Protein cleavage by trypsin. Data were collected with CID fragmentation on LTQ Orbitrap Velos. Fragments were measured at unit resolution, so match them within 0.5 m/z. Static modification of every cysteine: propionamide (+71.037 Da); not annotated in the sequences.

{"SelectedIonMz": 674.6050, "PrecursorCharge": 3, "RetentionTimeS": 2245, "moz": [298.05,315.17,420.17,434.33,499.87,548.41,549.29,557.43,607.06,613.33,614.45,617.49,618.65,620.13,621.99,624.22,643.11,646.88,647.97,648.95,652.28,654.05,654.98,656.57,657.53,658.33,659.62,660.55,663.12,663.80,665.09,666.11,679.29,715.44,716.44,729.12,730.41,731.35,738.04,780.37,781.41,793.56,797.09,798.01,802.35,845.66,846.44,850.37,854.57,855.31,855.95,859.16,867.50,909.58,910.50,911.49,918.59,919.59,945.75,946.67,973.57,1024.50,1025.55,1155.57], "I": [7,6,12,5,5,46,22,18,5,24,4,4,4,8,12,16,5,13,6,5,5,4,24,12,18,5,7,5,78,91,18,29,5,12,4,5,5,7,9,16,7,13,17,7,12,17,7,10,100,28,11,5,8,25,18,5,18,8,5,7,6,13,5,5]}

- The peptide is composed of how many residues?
  15 residues.

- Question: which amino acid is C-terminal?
  Arginine, R.

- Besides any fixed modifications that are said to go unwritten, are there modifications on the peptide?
  No, there is none to report.

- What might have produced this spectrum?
  WQDYHHMDETMQMNR
Probability: 99%

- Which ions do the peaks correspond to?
  315.17 b2; 420.17 y3; 434.33 b6++; 499.87 b7++; 548.41 y4; 549.29 y4 iso1; 557.43 b8++; 621.99 b9++; 646.88 y10++; 679.29 y5; 715.44 y11++; 730.41 b5; 738.04 b11++; 780.37 y6; 781.41 y6 iso1; 797.09 y12++; 850.37 b6-NH3; 854.57 y13++; 867.50 b6 or b13++; 909.58 y7 or y14-H2O++; 918.59 y14++; 1024.50 y8; 1025.55 y8 iso1; 1155.57 y9

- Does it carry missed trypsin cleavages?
  No missed cleavages.

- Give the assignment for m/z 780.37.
  The ion at m/z 780.37 is y6, corresponding to the last 6 residues (TMQMNR), charge 1+.

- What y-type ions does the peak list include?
  y3, y4, y5, y6, y8, y9, y10, y11, y12, y13 and y14.

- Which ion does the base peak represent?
  The peak at m/z 854.57 is the ion y13++, which here means the last 13 residues (DYHHMDETMQMNR), charge 2+.